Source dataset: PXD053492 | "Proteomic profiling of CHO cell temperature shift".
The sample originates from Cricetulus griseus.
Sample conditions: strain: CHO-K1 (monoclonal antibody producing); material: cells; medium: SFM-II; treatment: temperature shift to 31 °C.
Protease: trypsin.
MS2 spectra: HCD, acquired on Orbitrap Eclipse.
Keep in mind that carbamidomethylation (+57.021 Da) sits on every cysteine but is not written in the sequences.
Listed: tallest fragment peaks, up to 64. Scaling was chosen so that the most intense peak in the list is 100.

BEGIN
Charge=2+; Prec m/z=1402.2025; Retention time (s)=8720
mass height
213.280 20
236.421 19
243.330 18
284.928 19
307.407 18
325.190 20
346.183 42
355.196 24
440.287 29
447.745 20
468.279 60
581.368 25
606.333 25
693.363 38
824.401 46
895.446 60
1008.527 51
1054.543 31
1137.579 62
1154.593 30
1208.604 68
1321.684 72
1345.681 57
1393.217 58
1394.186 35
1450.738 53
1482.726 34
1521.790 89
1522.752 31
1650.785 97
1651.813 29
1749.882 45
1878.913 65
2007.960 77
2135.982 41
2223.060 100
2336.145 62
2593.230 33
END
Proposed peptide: IPGTVLSQEEVEAELAELAMSFLGNR
Estimated probability: 0.99
Alternatives: nothing close
Chemical formula: C122H199N31O42S | Theoretical neutral mass: 2802.4110 Da | Intensity explained: 82% | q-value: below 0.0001 | Precursor neutral mass: 2802.390 Da | Residues whose order the peaks leave open: G3-V5, S7-Q8, F22-L23, G24-R26
Interpreted peaks: [(346.183, "y3"), (355.196, "internal PGTV"), (440.287, "a5"), (468.279, "b5"), (581.368, "b6"), (606.333, "y5"), (693.363, "y6"), (824.401, "y7"), (895.446, "y8"), (1008.527, "y9"), (1054.543, "b10"), (1137.579, "y10"), (1208.604, "y11"), (1321.684, "y12"), (1345.681, "y25(2+)"), (1393.217, "p-H2O(2+)"), (1450.738, "y13"), (1482.726, "b14"), (1521.790, "y14"), (1650.785, "y15"), (1749.882, "y16"), (1878.913, "y17"), (2007.960, "y18"), (2223.060, "y20"), (2336.145, "y21"), (2593.230, "y24")]